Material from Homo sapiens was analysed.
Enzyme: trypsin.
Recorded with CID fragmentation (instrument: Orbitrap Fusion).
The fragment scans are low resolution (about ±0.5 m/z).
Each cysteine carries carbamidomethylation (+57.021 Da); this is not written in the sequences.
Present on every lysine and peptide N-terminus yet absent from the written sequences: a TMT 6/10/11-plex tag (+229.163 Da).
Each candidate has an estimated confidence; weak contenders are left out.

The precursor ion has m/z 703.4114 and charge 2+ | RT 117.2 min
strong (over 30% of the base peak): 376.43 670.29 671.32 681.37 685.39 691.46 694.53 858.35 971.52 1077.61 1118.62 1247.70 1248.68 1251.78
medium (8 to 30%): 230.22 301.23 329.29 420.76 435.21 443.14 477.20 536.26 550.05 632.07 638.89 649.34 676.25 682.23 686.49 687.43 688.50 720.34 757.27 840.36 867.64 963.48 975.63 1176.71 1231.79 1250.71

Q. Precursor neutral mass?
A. The calculation (m/z − 1.00728) × 2 returns 1404.808 Da.

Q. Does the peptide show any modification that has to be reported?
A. None to report.

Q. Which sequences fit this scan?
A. VNGWATLFLR
Confidence: almost certain, 99%

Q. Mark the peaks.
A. y_3 (435.21), y_5 (649.34), y_6 (720.34), y_8 (963.48), y_9 (1077.61), b_1 (329.29), b_2 (443.14), b_5 (757.27), b_6 (858.35), b_7 (971.52), b_8 (1118.62), b_9 (1231.79), b_6-H2O (840.36), a_1 (301.23), precursor-H2O(2+) (694.53)

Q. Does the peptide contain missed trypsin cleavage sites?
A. The peptide contains none.

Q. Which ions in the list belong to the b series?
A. b1, b2, b5, b6, b7, b8 and b9.

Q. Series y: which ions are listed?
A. y3, y5, y6, y8 and y9.

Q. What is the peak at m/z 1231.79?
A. The ion observed at m/z 1231.79 is b_9. It represents the first 9 residues (VNGWATLFL), charge 1+.